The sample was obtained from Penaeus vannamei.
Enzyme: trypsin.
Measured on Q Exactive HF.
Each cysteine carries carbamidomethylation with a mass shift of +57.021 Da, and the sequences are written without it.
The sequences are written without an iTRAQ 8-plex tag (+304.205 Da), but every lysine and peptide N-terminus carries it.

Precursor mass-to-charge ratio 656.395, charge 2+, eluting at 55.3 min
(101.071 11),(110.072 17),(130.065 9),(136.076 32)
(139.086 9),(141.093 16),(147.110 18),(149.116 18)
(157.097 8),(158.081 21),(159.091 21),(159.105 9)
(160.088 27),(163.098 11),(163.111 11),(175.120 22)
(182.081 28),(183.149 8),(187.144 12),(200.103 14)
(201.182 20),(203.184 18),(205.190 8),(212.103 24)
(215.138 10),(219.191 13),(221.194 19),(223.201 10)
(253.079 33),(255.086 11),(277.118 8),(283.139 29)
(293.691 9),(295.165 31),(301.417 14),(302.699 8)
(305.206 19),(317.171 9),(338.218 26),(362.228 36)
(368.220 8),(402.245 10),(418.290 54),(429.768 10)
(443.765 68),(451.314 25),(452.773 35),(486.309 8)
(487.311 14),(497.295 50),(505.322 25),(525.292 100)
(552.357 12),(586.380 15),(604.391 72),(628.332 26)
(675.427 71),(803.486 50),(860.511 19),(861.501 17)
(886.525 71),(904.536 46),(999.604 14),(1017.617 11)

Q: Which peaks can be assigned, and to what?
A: 182.08 y1, 295.17 y2, 418.29 b1, 505.32 b2, 604.39 b3, 675.43 b4, 803.49 b5, 904.54 b6, 1017.62 b7, 487.31 b2-H2O, 586.38 b3-H2O, 886.53 b6-H2O, 999.60 b7-H2O, 101.07 imm(Q), 136.08 imm(Y)

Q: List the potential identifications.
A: LSVAQTLLY, probability 0.99